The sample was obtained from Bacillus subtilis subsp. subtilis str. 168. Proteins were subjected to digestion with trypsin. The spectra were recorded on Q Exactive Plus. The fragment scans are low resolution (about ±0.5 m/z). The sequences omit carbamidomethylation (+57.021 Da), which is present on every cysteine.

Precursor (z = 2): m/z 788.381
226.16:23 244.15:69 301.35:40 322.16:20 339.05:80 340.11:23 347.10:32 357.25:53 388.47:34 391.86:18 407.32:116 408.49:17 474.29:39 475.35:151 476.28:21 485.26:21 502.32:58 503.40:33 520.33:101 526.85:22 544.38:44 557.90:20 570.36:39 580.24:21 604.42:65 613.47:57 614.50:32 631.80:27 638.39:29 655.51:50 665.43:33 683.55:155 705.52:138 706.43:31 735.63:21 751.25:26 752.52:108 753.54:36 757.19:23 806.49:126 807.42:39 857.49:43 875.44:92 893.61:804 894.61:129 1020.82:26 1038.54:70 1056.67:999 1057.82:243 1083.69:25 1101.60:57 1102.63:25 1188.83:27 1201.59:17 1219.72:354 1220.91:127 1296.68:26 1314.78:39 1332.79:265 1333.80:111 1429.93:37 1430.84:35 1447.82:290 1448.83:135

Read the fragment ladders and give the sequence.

The precursor is at m/z 788.381, its charge is 2+, and its neutral mass is 1574.747 Da.

Take water plus a proton (19.018) as the start and read the y series from the C-terminus:
y 301.35: +282.33 = a stretch that the mass alone does not identify
y 388.47: +87.12 = S
y 475.35: +86.88 = S
y 604.42: +129.07 = E
y 705.52: +101.10 = T
y 806.49: +100.97 = T
y 893.61: +87.12 = S
y 1056.67: +163.06 = Y
y 1219.72: +163.05 = Y
y 1447.82: +228.10 = possibly D + L/I, or E + V, or M + P, or N + N
Gap between the last y ion and the whole peptide (MH+): 127.93 = K/Q

b fragments, read from the N-terminus, starting with one proton (1.007):
b 357.25: +356.24 = a stretch that the mass alone does not identify
b 520.33: +163.08 = Y
b 683.55: +163.22 = Y
b 1101.60: +418.05 = a stretch that the mass alone does not identify
b 1188.83: +87.23 = S

So far the sequence reads (K/Q)[gap 228.10]YYSTTESS[gap 282.33], with masses in place of the unread parts.

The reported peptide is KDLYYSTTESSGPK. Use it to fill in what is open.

228.10 = DL (calculated 228.111)
282.33 = GPK (calculated 282.169)
The whole peptide comes to 1574.746 Da, against 1574.747 measured.

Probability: 0.99
Fragment annotation:
y_3: 301.35
y_4: 388.47
y_5: 475.35
y_6: 604.42
y_7: 705.52
y_8: 806.49
y_9: 893.61
y_10: 1056.67
y_11: 1219.72
y_13: 1447.82
b_3: 357.25
b_4: 520.33
b_5: 683.55
b_9: 1101.60
b_10: 1188.83
y_10-H2O: 1038.54
y_11-H2O: 1201.59
b_4-H2O: 502.32
b_5-H2O: 665.43
b_6-H2O: 752.52
b_9-H2O: 1083.69
a_5: 655.51
y_12 or b_12: 1332.79
y_5 isotope: 476.28
y_7 isotope: 706.43
y_8 isotope: 807.42
y_9 isotope: 894.61
y_10 isotope: 1057.82
b_9 isotope: 1102.63
y_11 isotope: 1220.91
y_13 isotope: 1448.83